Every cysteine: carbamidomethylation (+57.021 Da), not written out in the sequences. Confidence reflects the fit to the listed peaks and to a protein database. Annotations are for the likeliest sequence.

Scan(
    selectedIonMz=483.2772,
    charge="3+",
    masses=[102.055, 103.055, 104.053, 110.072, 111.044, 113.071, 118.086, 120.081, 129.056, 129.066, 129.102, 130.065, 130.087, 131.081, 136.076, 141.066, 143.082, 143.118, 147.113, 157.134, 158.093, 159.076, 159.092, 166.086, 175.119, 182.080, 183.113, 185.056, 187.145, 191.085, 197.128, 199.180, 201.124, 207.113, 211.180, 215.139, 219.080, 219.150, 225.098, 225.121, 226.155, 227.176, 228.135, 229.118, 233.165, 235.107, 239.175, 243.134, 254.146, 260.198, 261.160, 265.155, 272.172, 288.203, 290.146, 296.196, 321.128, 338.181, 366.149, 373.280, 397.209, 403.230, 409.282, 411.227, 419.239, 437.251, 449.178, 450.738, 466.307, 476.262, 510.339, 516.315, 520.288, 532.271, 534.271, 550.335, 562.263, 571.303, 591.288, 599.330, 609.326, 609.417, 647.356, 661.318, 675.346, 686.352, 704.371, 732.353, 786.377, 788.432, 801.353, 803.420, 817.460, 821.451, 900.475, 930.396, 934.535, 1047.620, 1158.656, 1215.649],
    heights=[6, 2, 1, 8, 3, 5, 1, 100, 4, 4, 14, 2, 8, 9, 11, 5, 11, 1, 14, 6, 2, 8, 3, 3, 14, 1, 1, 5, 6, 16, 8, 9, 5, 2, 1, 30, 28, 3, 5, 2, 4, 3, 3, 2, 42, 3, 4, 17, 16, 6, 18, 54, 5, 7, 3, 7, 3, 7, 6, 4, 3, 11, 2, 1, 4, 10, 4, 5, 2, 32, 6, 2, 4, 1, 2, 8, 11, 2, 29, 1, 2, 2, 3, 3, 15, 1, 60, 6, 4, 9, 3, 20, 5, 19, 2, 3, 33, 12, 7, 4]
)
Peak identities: 102.055 (imm. E) | 110.072 (imm. H) | 129.102 (y1-H2O) | 130.087 (y1-NH3) | 131.081 (a2) | 141.066 (b2-H2O) | 147.113 (y1) | 159.076 (b2) | 187.145 (y3 2+) | 260.198 (y2) | 373.280 (y3) | 411.227 (y7 2+) | 510.339 (y4) | 821.451 (y7) | 934.535 (y8) | 1047.620 (y9) | 1158.656 (y10-H2O)
Assignment: GTIEIIN[Ammonia-loss]DVHLIK
Est. probability: 75%
Precursor neutral mass: 1446.810 Da

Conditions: The sample analysed here came from Nematostella vectensis. The proteins underwent trypsin digestion. Data acquired on Q Exactive. Fragments with a clear isotope pattern were recalculated as singly charged ions.